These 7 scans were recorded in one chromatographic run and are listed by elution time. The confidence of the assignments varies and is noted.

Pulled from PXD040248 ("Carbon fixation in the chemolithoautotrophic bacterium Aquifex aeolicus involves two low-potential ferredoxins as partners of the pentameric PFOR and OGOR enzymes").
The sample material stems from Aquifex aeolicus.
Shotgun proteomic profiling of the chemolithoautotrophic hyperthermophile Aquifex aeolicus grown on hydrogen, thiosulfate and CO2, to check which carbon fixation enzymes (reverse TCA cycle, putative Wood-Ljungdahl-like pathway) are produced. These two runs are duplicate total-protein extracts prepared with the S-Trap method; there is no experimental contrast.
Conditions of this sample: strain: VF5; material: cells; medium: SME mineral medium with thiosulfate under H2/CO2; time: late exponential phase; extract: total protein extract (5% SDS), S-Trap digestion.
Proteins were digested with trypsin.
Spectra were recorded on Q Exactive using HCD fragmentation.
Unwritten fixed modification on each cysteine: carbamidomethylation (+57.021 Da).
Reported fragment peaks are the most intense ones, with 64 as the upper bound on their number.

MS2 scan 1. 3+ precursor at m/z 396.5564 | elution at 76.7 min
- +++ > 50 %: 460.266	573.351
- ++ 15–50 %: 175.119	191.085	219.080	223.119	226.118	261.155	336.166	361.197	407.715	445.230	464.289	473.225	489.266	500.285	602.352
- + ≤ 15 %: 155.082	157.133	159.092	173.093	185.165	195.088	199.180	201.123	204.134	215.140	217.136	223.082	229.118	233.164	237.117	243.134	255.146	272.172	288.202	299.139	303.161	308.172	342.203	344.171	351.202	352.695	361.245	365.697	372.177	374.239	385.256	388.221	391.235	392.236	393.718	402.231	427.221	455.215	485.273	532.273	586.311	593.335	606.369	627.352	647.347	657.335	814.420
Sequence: (fo)-HGIHIIDLNK
Confidence in the match: 75%
Alternatives: none
Measured neutral mass: 1186.647 Da
Ion assignments:
m/z 195.088: a2
m/z 223.082: b2
m/z 237.117: b4++
m/z 261.155: y2
m/z 308.172: a3
m/z 336.166: b3
m/z 342.203: int. IID
m/z 374.239: y3
m/z 407.715: b7++
m/z 445.230: a4
m/z 455.215: b4-H2O
m/z 473.225: b4
m/z 489.266: y4
m/z 586.311: b5
m/z 602.352: y5
m/z 814.420: b7

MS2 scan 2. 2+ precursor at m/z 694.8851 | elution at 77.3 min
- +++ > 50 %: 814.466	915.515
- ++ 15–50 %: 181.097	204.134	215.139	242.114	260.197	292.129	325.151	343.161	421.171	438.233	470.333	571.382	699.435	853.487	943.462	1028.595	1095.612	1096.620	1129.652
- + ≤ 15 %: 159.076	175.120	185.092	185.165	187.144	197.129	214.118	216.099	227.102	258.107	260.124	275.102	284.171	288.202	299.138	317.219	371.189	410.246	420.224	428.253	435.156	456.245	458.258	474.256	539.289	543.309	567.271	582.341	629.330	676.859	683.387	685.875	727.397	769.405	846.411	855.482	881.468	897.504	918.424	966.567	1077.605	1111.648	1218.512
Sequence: TGTTLTN(deam)QTPILK
Confidence in the match: 98%
Alternatives: none
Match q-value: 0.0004; Measured neutral mass: 1387.756 Da
Ion assignments:
m/z 159.076: b2
m/z 187.144: int. TL-CO
m/z 197.129: int. TL-H2O
m/z 215.139: int. TL
m/z 242.114: b3-H2O
m/z 260.124: b3
m/z 260.197: y2
m/z 343.161: b4-H2O
m/z 456.245: b5-H2O
m/z 458.258: y8++
m/z 470.333: y4
m/z 474.256: b5
m/z 571.382: y5
m/z 685.875: p-H2O++
m/z 699.435: y6
m/z 814.466: y7
m/z 897.504: y8-H2O
m/z 915.515: y8
m/z 1028.595: y9
m/z 1129.652: y10

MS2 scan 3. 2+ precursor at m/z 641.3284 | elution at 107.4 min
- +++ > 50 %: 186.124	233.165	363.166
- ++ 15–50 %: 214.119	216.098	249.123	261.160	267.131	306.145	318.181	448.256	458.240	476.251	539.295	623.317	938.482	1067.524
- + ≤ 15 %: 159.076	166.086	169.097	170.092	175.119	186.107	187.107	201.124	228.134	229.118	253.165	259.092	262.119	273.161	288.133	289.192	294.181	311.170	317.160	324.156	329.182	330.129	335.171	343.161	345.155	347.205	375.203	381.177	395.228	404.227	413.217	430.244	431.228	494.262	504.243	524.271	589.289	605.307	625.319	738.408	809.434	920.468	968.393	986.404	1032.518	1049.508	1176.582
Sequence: NVEEALTETFK as its M+1 isotope
Confidence in the match: 90%
Alternatives: none
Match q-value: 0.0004; Measured neutral mass: 1280.642 Da (M+1 peak)
Ion assignments:
m/z 186.124: a2
m/z 214.119: b2
m/z 294.181: y2
m/z 330.129: int. EEA
m/z 343.161: b3
m/z 395.228: y3
m/z 524.271: y4
m/z 625.319: y5
m/z 738.408: y6
m/z 809.434: y7
m/z 920.468: y8-H2O
m/z 938.482: y8
m/z 1049.508: y9-H2O
m/z 1067.524: y9

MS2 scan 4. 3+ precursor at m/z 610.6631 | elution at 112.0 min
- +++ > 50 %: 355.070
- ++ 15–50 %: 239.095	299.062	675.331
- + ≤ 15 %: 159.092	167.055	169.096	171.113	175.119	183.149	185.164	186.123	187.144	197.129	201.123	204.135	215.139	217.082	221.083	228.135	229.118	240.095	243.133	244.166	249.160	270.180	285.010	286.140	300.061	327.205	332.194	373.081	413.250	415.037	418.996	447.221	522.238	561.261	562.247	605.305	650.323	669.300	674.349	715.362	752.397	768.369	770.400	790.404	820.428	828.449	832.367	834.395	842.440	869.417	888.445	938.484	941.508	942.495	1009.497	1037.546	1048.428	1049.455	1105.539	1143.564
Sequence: VQVVFISVDPERDTPK as its M+1 isotope
Confidence in the match: 25%
Alternatives: none
Measured neutral mass: 1828.967 Da (M+1 peak)
Ion assignments:
m/z 228.135: b2
m/z 244.166: y2
m/z 327.205: b3
m/z 842.440: y7
m/z 1143.564: y10

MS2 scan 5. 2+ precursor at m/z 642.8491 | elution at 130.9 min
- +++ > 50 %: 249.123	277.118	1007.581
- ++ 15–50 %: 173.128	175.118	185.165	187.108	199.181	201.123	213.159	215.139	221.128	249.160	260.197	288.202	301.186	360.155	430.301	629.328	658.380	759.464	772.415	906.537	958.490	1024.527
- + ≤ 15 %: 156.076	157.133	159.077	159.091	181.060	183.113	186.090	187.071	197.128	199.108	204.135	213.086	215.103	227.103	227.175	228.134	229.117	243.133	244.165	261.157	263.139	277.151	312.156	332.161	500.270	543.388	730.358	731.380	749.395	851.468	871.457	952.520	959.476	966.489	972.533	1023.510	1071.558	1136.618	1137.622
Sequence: FETFTDLGLIK as its M+1 isotope
Confidence in the match: 99%
Alternatives: none
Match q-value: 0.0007; Measured neutral mass: 1283.684 Da (M+1 peak)
Ion assignments:
m/z 249.123: a2
m/z 260.197: y2
m/z 277.118: b2
m/z 360.155: b3-H2O
m/z 430.301: y4
m/z 543.388: y5
m/z 759.464: y7
m/z 906.537: y8
m/z 1007.581: y9
m/z 1136.618: y10
m/z 1137.622: y10 isotope

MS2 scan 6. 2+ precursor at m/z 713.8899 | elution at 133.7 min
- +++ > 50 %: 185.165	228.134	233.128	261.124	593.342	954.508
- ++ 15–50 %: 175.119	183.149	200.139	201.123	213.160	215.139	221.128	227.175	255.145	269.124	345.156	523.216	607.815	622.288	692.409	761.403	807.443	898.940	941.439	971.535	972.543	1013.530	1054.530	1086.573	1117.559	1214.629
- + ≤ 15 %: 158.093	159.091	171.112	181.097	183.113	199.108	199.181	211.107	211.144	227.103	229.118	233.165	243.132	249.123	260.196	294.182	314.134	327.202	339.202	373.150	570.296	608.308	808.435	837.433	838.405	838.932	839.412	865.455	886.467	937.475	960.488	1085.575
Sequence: VLPYFDVPLQHV
Confidence in the match: 99%
Alternatives: none
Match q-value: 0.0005; Measured neutral mass: 1425.765 Da
Ion assignments:
m/z 185.165: a2
m/z 213.160: b2
m/z 255.145: y2
m/z 339.202: int. PLQ
m/z 523.216: int. PYFD
m/z 593.342: y5
m/z 607.815: y10++
m/z 622.288: int. PYFDV
m/z 692.409: y6
m/z 807.443: y7
m/z 937.475: y8-NH3
m/z 954.508: y8
m/z 1117.559: y9
m/z 1214.629: y10

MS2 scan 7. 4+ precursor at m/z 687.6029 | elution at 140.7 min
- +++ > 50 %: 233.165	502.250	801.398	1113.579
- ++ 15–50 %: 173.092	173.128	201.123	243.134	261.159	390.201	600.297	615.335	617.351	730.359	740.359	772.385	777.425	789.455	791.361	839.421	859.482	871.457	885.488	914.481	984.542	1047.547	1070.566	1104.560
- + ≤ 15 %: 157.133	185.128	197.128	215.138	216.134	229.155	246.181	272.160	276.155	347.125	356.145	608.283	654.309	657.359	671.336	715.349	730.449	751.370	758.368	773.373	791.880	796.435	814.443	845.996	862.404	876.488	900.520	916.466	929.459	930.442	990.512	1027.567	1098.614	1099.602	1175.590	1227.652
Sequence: TAIENAASVAGTM(ox)LTAEALIADLPEEK as its M+2 isotope
Confidence in the match: 99%
Alternatives: none
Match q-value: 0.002; Measured neutral mass: 2746.382 Da (M+2 peak)
Ion assignments:
m/z 173.092: b2
m/z 276.155: y2
m/z 356.145: int. PEE
m/z 502.250: y4
m/z 600.297: b6
m/z 615.335: y5
m/z 654.309: b7-NH3
m/z 671.336: b7
m/z 730.359: y6
m/z 740.359: b8-H2O
m/z 758.368: b8
m/z 801.398: y7
m/z 839.421: b9-H2O
m/z 914.481: y8
m/z 1027.567: y9
m/z 1098.614: y10
m/z 1227.652: y11